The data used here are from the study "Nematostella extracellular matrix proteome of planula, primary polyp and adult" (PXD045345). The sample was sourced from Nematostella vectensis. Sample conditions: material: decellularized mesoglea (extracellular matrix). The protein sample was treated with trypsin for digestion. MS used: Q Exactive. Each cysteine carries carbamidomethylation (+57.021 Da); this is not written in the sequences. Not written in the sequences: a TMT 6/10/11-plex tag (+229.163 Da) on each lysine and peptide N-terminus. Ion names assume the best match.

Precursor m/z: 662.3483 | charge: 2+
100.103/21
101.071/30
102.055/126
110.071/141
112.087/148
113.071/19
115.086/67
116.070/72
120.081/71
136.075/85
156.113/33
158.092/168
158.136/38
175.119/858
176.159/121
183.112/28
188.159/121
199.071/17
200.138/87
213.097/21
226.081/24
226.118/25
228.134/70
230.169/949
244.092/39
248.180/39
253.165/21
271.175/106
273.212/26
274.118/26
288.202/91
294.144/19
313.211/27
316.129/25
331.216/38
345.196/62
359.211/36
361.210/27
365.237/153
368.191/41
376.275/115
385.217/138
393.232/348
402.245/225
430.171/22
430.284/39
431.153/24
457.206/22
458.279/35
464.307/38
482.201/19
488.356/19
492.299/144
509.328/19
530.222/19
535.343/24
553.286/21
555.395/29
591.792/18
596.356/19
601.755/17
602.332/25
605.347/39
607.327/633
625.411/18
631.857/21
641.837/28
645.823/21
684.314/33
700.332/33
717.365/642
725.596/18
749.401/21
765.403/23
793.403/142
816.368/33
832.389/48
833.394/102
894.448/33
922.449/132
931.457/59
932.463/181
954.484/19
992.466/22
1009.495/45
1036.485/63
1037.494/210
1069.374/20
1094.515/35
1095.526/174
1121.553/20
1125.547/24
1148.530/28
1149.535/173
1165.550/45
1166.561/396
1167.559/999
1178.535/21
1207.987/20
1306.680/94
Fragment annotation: 175.12: y1 +R; 288.20: y2 +L; 402.25: y3 +N; 717.37: y5 +WE; 832.39: y6 +D; 931.46: y7 +V; 393.23: b1 +Y; 492.30: b2 +V; 607.33: b3 +D; 793.40: b4 +W; 922.45: b5 +E; 1036.49: b6 +N; 158.09: y1-NH3; 271.18: y2-NH3; 385.22: y3-NH3; 700.33: y5-NH3; 365.24: a1; 464.31: a2; 894.45: a5; 200.14: int. NL-CO; 226.08: int. EN-H2O; 228.13: int. NL; 244.09: int. EN; 316.13: int. WE; 430.17: int. WEN; 431.15: int. DWE; 530.22: int. VDWE; 102.06: immonium E; 112.09: immonium R-NH3; 136.08: immonium Y; 230.17: intact tag
Matches:
#1 YVDWENLR | 99%
Formula: C58[13C]4H91N14[15N]O17
Theoretical neutral mass: 1322.6822 Da
Mass error: -0.1 ppm
Share of listed intensity explained: 56%
Backbone bonds with an ion: 7 of 7
Protein match: Serine/threonine-protein kinase tricornered (NEMVEDRAFT_v1g100066, A7S0M7)
Protein positions: 382-389
Taxon: Nematostella vectensis
Order not shown by the fragments: none